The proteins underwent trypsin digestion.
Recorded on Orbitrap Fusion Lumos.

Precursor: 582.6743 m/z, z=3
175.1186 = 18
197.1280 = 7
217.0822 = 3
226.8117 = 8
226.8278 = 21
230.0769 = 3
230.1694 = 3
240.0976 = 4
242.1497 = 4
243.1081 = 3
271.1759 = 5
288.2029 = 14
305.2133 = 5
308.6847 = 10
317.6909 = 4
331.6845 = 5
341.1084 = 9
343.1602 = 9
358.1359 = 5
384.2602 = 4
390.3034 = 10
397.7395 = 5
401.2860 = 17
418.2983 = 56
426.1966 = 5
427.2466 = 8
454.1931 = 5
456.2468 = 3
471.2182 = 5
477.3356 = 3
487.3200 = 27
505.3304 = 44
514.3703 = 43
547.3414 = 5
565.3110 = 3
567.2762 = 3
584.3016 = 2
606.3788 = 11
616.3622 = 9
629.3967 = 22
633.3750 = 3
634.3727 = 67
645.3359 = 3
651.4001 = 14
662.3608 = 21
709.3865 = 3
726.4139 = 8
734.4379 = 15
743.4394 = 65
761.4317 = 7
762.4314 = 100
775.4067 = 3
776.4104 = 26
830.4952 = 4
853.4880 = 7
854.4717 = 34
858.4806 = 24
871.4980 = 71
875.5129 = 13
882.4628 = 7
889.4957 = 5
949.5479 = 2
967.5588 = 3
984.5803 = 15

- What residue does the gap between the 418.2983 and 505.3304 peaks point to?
  The step is 87.0321; serine (S) has residue mass 87.0320 and matches it.

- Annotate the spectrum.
  y1 175.12; y2 288.20; y3 401.29; y4 514.37; y5 629.40; y6 743.44; y7 871.50; y8 984.58; b1 418.30; b2 505.33; b3 634.37; b4 762.43; b5 875.51; y2-17 271.18; y3-17 384.26; y6-17 726.41; y7-18 853.49; y7-17 854.47; y7-18(2+) 427.25; y8-17 967.56; b2-18 487.32; b3-18 616.36; b5-17 858.48; a1 390.30; a2 477.34; a3 606.38; a4 734.44; int SE 217.08; int ND 230.08; int QI 242.15; int QN 243.11; int NDL 343.16; int QND 358.14; int NDLL 456.25; int IQND 471.22; cleaved tag 305.21

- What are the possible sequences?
  (+304.21)-LSEQIQNDLLLR (99%)
Probably co-isolated: (+304.21)-LENDIPVPGSVFR (3+), giving b2 547.34; y5 565.31; y6 662.36; y7 761.43; b4 776.41; b5 889.50